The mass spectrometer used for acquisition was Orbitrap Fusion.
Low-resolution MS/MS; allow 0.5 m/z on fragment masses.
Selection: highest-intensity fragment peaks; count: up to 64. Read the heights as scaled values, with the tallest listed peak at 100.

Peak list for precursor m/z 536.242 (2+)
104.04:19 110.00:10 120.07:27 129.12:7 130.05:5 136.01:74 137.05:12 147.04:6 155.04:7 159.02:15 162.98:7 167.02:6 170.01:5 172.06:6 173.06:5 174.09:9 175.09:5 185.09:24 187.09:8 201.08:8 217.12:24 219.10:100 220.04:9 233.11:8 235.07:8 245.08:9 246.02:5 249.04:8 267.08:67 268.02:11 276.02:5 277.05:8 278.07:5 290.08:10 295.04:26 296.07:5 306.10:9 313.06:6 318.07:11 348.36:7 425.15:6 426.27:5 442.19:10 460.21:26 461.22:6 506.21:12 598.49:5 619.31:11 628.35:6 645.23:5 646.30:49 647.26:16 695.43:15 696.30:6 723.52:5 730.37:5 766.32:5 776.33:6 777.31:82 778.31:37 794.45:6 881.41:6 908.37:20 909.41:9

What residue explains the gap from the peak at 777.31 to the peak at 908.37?
Peak-to-peak difference 131.06; matches methionine (M), residue mass 131.04.

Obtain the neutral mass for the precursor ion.
1070.469 Da, calculated as (m/z − 1.00728) × 2.

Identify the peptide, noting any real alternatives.
YMMWFQR[Label:13C(6)15N(4)], probability 99%

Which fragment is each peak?
104.04 imm(M) | 120.07 imm(F) | 159.02 imm(W) | 167.02 y1-H2O | 185.09 y1 | 267.08 a2 | 277.05 b2-H2O | 295.04 b2 | 313.06 y2 | 442.19 y3-H2O | 460.21 y3 | 461.22 y3 iso1 | 646.30 y4 | 647.26 y4 iso1 | 777.31 y5 | 778.31 y5 iso1 | 908.37 y6 | 909.41 y6 iso1

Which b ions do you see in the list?
b2.

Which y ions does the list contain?
y1, y2, y3, y4, y5 and y6.

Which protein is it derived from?
CCR4-NOT transcription complex subunit 3 (CNOT3, O75175), residues 702 to 708.